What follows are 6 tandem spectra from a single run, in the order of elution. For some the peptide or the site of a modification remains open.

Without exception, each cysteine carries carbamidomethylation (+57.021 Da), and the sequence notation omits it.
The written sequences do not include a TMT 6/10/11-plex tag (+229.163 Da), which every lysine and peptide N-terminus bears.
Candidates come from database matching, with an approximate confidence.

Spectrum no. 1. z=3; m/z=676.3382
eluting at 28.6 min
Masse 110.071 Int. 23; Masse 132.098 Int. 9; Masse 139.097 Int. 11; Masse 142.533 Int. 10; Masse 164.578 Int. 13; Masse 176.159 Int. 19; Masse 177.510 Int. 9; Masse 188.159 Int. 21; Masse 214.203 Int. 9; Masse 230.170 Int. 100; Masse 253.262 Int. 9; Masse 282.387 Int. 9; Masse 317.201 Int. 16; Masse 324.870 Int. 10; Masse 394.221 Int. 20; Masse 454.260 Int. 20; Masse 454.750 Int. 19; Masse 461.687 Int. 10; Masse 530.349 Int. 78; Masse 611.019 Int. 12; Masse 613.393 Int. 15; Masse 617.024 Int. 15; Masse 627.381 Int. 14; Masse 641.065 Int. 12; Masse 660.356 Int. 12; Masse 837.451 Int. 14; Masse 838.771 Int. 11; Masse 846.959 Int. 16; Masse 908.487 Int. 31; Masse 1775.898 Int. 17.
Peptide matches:
- SHSAGRT[+79.9663]PGRT[+79.9663]PGK (prob. 0.75)
- SHS[+79.9663]AGRTPGRT[+79.9663]PGK (prob. 0.15)
Too few site-determining ions to place the modification firmly.
Precursor neutral mass: 2025.993 Da
Explained peaks (best match): 110.071 H immonium, 230.170 cleaved tag, 317.201 b1, 454.260 b2, 454.750 b7-H3PO4++, 530.349 y3, 613.393 y4-H3PO4, 908.487 b7-H3PO4

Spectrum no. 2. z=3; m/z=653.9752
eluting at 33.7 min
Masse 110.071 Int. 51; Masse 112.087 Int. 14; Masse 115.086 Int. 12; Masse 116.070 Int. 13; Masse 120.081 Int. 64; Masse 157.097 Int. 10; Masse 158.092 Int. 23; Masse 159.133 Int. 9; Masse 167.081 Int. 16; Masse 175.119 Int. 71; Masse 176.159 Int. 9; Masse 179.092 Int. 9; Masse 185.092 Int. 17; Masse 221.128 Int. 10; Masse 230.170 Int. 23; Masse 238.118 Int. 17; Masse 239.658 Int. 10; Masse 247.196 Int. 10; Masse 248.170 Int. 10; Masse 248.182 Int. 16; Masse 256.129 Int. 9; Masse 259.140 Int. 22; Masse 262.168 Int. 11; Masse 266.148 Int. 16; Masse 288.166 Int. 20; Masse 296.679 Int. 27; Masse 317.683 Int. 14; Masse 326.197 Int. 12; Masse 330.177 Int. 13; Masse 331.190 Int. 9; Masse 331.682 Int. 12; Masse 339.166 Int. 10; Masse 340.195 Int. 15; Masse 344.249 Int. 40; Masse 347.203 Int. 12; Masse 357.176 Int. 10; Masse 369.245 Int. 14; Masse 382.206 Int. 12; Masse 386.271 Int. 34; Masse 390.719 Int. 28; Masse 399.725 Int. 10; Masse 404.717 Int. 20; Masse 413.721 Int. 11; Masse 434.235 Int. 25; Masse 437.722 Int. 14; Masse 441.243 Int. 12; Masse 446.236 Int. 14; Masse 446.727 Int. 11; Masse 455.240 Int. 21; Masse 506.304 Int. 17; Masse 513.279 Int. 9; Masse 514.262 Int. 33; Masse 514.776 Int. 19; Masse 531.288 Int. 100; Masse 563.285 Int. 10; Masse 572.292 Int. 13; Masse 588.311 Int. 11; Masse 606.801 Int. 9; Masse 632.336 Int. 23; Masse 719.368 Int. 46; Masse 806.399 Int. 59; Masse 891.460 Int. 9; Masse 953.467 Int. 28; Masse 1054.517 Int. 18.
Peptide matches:
- RHS[+79.9663]SETFSSTPSATR (prob. 0.90)
- RHSS[+79.9663]ETFSSTPSATR (prob. 0.10)
Too few site-determining ions to place the modification firmly.
Precursor neutral mass: 1958.904 Da; Order taken from the database: S3-E5, A13-T14
Explained peaks (best match): 110.071 H immonium, 112.087 R-NH3 immonium, 120.081 F immonium, 157.097 int. PS-CO, 158.092 y1-NH3, 167.081 int. PS-H2O, 175.119 y1, 185.092 int. PS, 230.170 cleaved tag, 238.118 int. PSA-H2O, 256.129 int. PSA, 259.140 y2-NH3, 262.168 b2++, 266.148 y5++, 296.679 b3-H3PO4++, 330.177 y3-NH3, 340.195 b4-H3PO4++, 347.203 y3, 357.176 int. TPSA, 386.271 b1, 404.717 b5-H3PO4++, 434.235 y4, 455.240 b6-H3PO4++, 506.304 b2-NH3, 513.279 y5-H2O, 514.262 y5-NH3, 531.288 y5, 572.292 b8-H3PO4++, 632.336 y6, 719.368 y7, 806.399 y8, 953.467 y9, 1054.517 y10

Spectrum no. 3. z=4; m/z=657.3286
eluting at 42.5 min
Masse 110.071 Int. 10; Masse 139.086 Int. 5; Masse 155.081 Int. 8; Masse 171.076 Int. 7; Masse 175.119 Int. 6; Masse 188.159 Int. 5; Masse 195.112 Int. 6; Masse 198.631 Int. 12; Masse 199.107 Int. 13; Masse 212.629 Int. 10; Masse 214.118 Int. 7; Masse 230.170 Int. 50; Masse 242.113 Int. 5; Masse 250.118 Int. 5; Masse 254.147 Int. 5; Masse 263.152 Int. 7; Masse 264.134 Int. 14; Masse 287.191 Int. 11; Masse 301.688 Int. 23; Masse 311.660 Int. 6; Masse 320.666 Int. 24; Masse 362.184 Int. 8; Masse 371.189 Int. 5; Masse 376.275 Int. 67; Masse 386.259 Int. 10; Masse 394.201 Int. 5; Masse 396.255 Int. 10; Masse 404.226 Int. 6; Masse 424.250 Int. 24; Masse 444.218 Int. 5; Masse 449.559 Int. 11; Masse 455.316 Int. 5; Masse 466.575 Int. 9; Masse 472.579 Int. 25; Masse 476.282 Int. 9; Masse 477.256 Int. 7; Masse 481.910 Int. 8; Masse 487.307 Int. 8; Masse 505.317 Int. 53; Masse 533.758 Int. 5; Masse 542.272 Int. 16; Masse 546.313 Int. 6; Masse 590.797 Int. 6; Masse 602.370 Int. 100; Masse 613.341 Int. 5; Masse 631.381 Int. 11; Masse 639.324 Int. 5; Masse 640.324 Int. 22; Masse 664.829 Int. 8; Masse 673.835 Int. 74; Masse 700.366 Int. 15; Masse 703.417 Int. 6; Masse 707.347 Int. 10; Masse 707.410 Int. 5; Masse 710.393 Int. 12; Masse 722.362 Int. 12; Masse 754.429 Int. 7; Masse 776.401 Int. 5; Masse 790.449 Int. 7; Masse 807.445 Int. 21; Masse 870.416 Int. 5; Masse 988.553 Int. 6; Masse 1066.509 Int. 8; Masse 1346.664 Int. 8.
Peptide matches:
- GHTDTEGRPPS[+79.9663]PPPTSTPEK (prob. 0.99)
Precursor neutral mass: 2625.285 Da; Order taken from the database: G7-R8, S11-P13, P14-T15
Explained peaks: 110.071 H immonium, 195.112 int. PP, 199.107 int. PT, 212.629 b2++, 230.170 cleaved tag, 254.147 b3-H2O++, 263.152 b3++, 287.191 b1, 301.688 y3++, 311.660 b4-H2O++, 320.666 b4++, 362.184 b5-H2O++, 371.189 b5++, 376.275 y1, 394.201 b9+++, 396.255 a2, 424.250 b2, 444.218 int. TEGR, 487.307 y2-H2O, 505.317 y2, 533.758 b8-NH3++, 542.272 b8++, 590.797 b9++, 602.370 y3, 639.324 b10++, 640.324 b4, 673.835 b11-H3PO4++, 703.417 y4, 722.362 b12-H3PO4++, 790.449 y5, 870.416 b6, 988.553 y7, 1066.509 b8-NH3, 1346.664 b11-H3PO4

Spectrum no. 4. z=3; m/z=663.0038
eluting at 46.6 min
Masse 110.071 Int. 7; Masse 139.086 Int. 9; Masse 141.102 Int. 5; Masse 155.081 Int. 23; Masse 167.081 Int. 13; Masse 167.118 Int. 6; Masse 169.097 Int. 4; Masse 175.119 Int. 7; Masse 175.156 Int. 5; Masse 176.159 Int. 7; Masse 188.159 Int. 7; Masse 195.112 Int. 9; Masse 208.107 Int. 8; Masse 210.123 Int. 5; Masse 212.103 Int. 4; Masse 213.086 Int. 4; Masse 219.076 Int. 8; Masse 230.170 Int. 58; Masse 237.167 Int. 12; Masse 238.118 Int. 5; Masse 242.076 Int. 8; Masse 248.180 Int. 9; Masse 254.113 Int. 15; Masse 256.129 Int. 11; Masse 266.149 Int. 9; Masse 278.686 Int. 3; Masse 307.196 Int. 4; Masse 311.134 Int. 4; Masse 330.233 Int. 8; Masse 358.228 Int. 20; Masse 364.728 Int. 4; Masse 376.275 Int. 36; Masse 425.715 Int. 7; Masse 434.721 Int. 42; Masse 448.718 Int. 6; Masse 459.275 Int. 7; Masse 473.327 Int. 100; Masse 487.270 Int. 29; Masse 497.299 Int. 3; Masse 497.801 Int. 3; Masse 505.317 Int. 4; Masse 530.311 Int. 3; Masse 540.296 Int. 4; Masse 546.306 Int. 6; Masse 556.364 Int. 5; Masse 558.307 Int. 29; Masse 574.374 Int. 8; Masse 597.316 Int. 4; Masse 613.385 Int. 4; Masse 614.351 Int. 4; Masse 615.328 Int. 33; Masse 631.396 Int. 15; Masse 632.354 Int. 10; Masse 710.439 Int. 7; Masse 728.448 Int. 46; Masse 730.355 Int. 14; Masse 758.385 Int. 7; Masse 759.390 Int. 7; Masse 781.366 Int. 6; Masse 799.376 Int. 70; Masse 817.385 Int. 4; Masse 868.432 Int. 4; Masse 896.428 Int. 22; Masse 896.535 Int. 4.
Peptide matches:
- QEAGDS[+79.9663]PPPAPGTPK (prob. 0.99)
Precursor neutral mass: 1985.990 Da; Order taken from the database: S6-P7, P9-A10
Explained peaks: 141.102 int. PA-CO, 155.081 int. PG, 167.118 int. PP-CO, 169.097 int. PA, 195.112 int. PP, 230.170 cleaved tag, 237.167 y2++, 238.118 int. PGT-H2O, 256.129 int. PGT, 266.149 int. PPA, 278.686 y3-H2O++, 307.196 y4-H2O++, 330.233 a1, 358.228 b1, 364.728 y5++, 376.275 y1, 459.275 a2, 473.327 y2, 487.270 b2, 497.299 y8++, 497.801 y8++ M+1, 530.311 a3, 540.296 b3-H2O, 556.364 y3-H2O, 558.307 b3, 574.374 y3, 597.316 b4-H2O, 613.385 y4-H2O, 615.328 b4, 631.396 y4, 710.439 y5-H2O, 728.448 y5, 730.355 b5, 799.376 b6-H3PO4, 896.428 b7-H3PO4, 896.535 y7

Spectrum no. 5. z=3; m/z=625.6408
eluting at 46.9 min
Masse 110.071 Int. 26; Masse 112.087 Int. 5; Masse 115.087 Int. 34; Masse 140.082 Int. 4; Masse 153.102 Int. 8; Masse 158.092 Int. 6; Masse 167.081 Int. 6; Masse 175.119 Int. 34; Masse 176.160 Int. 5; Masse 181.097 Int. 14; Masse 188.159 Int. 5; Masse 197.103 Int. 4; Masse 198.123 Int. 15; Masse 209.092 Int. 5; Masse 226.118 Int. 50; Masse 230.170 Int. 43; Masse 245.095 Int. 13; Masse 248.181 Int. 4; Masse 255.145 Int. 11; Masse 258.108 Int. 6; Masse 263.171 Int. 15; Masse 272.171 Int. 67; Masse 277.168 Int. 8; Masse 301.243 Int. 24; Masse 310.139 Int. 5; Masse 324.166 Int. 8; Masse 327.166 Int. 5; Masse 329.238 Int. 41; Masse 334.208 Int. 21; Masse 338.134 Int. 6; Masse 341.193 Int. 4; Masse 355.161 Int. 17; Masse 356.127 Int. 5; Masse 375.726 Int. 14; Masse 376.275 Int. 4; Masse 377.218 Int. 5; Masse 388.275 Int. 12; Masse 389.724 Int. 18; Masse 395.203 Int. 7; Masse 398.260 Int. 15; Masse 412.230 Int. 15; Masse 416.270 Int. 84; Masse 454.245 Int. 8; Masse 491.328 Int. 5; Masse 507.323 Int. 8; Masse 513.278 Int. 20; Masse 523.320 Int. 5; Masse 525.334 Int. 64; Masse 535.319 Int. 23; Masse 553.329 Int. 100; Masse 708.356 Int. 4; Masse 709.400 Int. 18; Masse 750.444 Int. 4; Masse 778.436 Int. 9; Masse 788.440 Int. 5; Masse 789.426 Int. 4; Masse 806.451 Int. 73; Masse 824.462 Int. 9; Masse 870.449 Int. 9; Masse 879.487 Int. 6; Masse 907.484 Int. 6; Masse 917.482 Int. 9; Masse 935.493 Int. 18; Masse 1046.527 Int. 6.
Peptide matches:
- VSHPQEPM[+15.9949]LTAS[+79.9663]PR (prob. 0.99)
Precursor neutral mass: 1873.901 Da; Order taken from the database: P4-Q5, P7-S12
Explained peaks: 110.071 H immonium, 112.087 R-NH3 immonium, 158.092 y1-NH3, 175.119 y1, 198.123 int. PQ-CO, 226.118 int. PQ, 230.170 cleaved tag, 245.095 int. PM[+15.9949], 255.145 y2-NH3, 258.108 int. QE, 272.171 y2, 277.168 b3++, 301.243 a1, 329.238 b1, 341.193 y3-H3PO4, 355.161 int. PQE, 388.275 a2, 389.724 b5++, 398.260 b2-H2O, 412.230 y4-H3PO4, 416.270 b2, 454.245 b6++, 513.278 y5-H3PO4, 525.334 a3, 535.319 b3-H2O, 553.329 b3, 750.444 a5, 778.436 b5, 870.449 y8-H3PO4, 879.487 a6, 907.484 b6

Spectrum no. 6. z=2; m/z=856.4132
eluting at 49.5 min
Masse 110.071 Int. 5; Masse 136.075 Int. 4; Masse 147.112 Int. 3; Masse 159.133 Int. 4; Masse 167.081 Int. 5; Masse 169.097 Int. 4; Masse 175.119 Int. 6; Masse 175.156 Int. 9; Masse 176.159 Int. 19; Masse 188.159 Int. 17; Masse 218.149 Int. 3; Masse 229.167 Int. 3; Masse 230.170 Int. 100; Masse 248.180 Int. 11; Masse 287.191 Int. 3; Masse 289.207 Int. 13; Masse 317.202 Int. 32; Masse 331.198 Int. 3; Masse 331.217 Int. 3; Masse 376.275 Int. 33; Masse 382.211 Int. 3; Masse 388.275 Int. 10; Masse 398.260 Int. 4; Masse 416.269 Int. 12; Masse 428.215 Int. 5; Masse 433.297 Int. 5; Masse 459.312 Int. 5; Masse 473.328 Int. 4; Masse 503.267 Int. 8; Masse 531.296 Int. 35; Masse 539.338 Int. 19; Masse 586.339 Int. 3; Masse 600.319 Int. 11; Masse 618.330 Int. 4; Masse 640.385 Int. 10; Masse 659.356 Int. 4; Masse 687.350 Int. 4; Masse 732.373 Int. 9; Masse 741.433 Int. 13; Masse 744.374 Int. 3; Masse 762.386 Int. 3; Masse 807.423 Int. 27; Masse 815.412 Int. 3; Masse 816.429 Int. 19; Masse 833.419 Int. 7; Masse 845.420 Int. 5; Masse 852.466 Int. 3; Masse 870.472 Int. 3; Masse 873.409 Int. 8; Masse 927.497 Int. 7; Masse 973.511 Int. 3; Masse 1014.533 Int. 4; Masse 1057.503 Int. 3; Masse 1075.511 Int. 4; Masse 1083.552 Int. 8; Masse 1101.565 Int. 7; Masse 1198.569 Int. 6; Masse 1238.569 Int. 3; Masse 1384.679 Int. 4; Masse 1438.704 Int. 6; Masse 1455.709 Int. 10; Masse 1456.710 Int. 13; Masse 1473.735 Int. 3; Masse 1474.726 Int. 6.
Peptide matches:
- SVDSS[+79.9663]GETTYK (prob. 0.60)
- SVDS[+79.9663]SGETTYK (prob. 0.40)
Too few site-determining ions to place the modification firmly.
Precursor neutral mass: 1710.812 Da
Explained peaks (best match): 136.075 Y immonium, 230.170 cleaved tag, 289.207 a1, 317.202 b1, 376.275 y1, 388.275 a2, 398.260 b2-H2O, 416.269 b2, 531.296 b3, 539.338 y2, 600.319 b4-H2O, 618.330 b4, 640.385 y3, 687.350 b5-H3PO4, 741.433 y4, 744.374 b6-H3PO4, 807.423 p-H3PO4++, 852.466 y5-H2O, 870.472 y5, 873.409 b7-H3PO4, 927.497 y6, 1075.511 b9-H3PO4, 1083.552 y8-H3PO4, 1198.569 y9-H3PO4, 1238.569 b10-H3PO4

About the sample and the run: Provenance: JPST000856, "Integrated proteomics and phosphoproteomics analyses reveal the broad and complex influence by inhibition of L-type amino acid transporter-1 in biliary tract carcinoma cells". Organism: Homo sapiens. Conditions of this sample: strain: KKU-100; material: biliary tract cancer cells; extract: IMAC phosphopeptide enrichment. Protease used: trypsin. Which instrument? Q Exactive.